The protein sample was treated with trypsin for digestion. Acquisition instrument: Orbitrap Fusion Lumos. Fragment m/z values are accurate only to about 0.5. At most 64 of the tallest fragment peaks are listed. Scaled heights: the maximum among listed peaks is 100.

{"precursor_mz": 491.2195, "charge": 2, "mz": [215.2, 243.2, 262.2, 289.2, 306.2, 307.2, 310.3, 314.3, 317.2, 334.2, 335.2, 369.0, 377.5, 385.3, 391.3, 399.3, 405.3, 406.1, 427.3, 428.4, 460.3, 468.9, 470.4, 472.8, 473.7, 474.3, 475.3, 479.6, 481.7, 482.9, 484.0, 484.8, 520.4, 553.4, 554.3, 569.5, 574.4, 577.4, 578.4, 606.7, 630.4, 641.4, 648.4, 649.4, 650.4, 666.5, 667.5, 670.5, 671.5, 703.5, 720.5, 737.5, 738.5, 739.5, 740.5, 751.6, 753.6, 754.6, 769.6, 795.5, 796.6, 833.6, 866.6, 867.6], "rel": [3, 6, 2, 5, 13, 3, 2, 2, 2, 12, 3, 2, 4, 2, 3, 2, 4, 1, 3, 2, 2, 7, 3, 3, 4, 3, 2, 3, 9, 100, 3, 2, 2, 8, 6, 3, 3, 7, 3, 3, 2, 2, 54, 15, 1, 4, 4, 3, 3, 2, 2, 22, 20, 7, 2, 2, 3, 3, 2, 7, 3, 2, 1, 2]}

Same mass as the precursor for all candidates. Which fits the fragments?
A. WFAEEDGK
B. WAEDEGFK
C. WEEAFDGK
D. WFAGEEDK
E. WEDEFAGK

D (WFAGEEDK). The b and y ion matches total 6 for A, 1 for B, 2 for C, 10 for D and 2 for E.

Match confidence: 99%
Fragment matches: 262.2 is y2+; 306.2 is a2+; 334.2 is b2+; 391.3 is y3+; 405.3 is b3+; 577.4 is y5+; 578.4 is y5+ isotope; 648.4 is y6+; 649.4 is y6+ isotope; 795.5 is y7+; 796.6 is y7+ isotope